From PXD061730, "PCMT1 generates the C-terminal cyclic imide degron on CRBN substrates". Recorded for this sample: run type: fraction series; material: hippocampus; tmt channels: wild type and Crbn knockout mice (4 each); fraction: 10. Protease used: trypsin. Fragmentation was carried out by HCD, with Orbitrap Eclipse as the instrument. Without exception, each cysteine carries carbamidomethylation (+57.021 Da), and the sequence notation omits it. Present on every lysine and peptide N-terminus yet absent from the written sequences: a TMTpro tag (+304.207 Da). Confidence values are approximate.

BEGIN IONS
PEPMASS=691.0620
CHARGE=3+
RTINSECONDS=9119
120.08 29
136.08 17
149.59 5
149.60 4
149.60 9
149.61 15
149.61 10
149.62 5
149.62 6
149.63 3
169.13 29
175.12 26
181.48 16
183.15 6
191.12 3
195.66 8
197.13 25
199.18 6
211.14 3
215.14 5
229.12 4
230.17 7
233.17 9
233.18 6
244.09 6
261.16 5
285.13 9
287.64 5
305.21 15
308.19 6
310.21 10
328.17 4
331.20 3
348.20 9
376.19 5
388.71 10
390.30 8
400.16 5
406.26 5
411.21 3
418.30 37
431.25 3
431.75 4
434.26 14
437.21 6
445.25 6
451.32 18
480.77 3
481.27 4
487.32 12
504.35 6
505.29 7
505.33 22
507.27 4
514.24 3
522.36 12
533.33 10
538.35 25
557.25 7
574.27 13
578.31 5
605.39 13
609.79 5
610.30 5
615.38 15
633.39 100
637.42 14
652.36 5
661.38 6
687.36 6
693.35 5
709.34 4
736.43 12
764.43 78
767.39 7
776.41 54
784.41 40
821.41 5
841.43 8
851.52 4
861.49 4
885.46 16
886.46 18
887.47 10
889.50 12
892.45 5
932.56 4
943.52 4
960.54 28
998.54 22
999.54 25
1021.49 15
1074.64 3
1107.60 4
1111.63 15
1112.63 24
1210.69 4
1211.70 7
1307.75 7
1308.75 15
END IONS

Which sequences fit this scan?
- ISQMPVILTPLHFDR: confident, 99%

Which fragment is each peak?
m/z 120.08: Imm-F
m/z 169.13: PV-CO internal
m/z 175.12: y1
m/z 183.15: PL-CO internal
m/z 197.13: PV internal
m/z 211.14: PL internal
m/z 215.14: LT internal
m/z 285.13: HF internal
m/z 287.64: y4²⁺
m/z 305.21: tag ion
m/z 310.21: PVI internal
m/z 328.17: MPV internal
m/z 348.20: PLH internal
m/z 390.30: a1
m/z 400.16: HFD internal
m/z 418.30: b1
m/z 437.21: y3
m/z 487.32: b2-H2O
m/z 505.33: b2
m/z 557.25: y4-NH3
m/z 574.27: y4
m/z 605.39: a3
m/z 610.30: PLHFD internal
m/z 615.38: b3-H2O
m/z 633.39: b3
m/z 687.36: y5
m/z 736.43: a4
m/z 764.43: b4
m/z 767.39: y6-NH3
m/z 784.41: y6
m/z 861.49: b5
m/z 885.46: y7
m/z 886.46: y7 13C
m/z 943.52: b6-NH3
m/z 998.54: y8
m/z 999.54: y8 13C
m/z 1111.63: y9
m/z 1210.69: y10
m/z 1307.75: y11

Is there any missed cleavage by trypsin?
Missed cleavages: none.

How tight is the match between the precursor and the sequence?
m/z calculated: 691.0613. Resulting error: +1.0 ppm.

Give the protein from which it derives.
GMP synthase [glutamine-hydrolyzing] (GMPS, P49915, Homo sapiens), residues 608 to 622 (other genes whose proteins hold it: 1).